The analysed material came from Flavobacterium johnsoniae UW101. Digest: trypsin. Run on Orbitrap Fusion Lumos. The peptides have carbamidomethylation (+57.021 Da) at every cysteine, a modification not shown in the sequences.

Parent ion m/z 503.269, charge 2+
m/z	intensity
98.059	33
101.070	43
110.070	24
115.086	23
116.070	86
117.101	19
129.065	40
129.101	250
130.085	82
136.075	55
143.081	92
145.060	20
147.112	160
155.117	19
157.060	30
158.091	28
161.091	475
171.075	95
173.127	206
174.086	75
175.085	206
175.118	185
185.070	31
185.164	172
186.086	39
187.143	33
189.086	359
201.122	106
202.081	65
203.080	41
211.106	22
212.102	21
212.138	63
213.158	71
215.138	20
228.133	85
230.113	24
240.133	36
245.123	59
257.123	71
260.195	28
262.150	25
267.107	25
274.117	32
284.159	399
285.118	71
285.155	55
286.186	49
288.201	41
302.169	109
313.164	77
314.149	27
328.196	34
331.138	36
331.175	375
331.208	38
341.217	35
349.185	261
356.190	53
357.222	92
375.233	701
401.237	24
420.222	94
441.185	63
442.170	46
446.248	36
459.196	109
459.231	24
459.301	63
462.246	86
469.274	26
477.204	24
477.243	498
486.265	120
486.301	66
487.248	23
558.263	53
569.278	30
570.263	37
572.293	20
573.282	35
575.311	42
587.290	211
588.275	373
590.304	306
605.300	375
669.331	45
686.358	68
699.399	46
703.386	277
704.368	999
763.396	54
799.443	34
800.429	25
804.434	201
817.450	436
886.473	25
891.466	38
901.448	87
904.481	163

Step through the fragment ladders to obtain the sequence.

Neutral mass 1004.523 Da (precursor m/z 503.269, 2+).

y series (read from the C-terminus; start 19.018, water plus a proton):
y1 147.112: +128.094 = K
y ion 349.185: +202.073 = a gap (could be A + M, or D + S, in either order)
y ion 420.222: +71.037 = A
y ion 477.243: +57.021 = G
y ion 605.300: +128.057 = Q
y ion 704.368: +99.068 = V
y ion 817.450: +113.082 = L/I
y ion 904.481: +87.031 = S
MH+ exceeds the last y ion by 101.05, corresponding to T

For the b series, read from the N-terminus and start from a proton (1.007):
b2 189.086: +188.079 = a gap (could be G + M, or S + T, in either order)
b3 302.169: +113.083 = L/I
b4 401.237: +99.068 = V

Combined: TSLVQGA[202.073 Da]K. These steps give only the mass of each gap. L is written for L/I.

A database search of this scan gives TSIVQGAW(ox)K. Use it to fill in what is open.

202.073 Da is W(ox), whose residues add up to 202.074.
Calculated mass 1004.529 Da; observed 1004.523 Da.

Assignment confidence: fairly high
Labelled peaks:
- immonium Q, 101.070
- int. GA, 129.065
- y1-H2O, 129.101
- y1-NH3, 130.085
- y1, 147.112
- int. QG-CO, 158.091
- a2, 161.091
- b2-H2O, 171.075
- int. SI-CO, 173.127
- int. IV-CO, 185.164
- int. QG, 186.086
- b2, 189.086
- int. SI, 201.122
- int. IV, 213.158
- int. VQ, 228.133
- int. QGA, 257.123
- int. AW(ox), 274.117
- b3-H2O, 284.159
- int. VQG, 285.155
- b3, 302.169
- int. GAW(ox), 331.138
- y2-H2O, 331.175
- int. IVQ, 341.217
- y2, 349.185
- int. VQGA, 356.190
- b4, 401.237
- y3, 420.222
- int. QGAW(ox), 459.196
- y4-H2O, 459.231
- y4, 477.243
- y5-NH3, 588.275
- y5, 605.300
- y6, 704.368
- y7-NH3, 800.429
- y7, 817.450
- y8-H2O, 886.473
- y8, 904.481